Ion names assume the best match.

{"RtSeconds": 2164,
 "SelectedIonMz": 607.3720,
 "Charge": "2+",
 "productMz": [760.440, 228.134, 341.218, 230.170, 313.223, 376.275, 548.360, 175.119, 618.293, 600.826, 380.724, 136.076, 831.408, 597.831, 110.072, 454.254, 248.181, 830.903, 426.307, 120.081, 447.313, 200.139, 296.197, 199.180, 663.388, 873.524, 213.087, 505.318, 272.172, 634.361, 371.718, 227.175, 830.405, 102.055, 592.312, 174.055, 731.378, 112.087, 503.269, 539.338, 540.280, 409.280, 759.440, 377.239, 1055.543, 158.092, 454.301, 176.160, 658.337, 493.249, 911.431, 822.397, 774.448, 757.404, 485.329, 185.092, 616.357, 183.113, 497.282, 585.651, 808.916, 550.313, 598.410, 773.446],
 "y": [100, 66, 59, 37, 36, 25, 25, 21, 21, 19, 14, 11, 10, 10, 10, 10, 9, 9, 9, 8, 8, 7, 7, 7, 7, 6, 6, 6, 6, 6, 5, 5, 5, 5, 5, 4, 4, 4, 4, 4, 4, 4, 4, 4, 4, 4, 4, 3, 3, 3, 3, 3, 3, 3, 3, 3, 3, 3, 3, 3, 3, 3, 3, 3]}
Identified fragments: 376.275 (y1), 447.313 (y2), 548.360 (y3), 663.388 (y4), 760.440 (y5), 380.724 (y5^2+), 873.524 (y6), 228.134 (b3), 341.218 (b4), 454.301 (b5), 371.718 (y5-H2O^2+), 200.139 (a3), 313.223 (a4), 426.307 (a5), 185.092 (internal PD-CO), 199.180 (internal II-CO), 213.087 (internal PD), 227.175 (internal II), 230.170 (whole tag)
Proposed sequence: GGIIIPDTAK[TMT6plex] [very strong]
Modified residues: a TMT 6/10/11-plex tag on K10
Chemical formula: C52[13C]4H97N12[15N]O16
Calculated mass: 1212.7281 Da
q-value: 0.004
Order taken from the database: G1-I3

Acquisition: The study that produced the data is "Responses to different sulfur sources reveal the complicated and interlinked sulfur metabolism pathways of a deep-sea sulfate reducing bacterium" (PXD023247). The sample was taken from Oceanidesulfovibrio marinus. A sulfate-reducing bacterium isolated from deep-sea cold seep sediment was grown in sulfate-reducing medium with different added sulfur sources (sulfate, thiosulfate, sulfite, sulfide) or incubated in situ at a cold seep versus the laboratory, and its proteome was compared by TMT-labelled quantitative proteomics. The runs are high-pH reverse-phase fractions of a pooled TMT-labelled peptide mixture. Experimental condition: run type: fraction series; strain: CS1; material: cells. The protease here was trypsin. Instrument = Q Exactive Plus; fragmentation = HCD.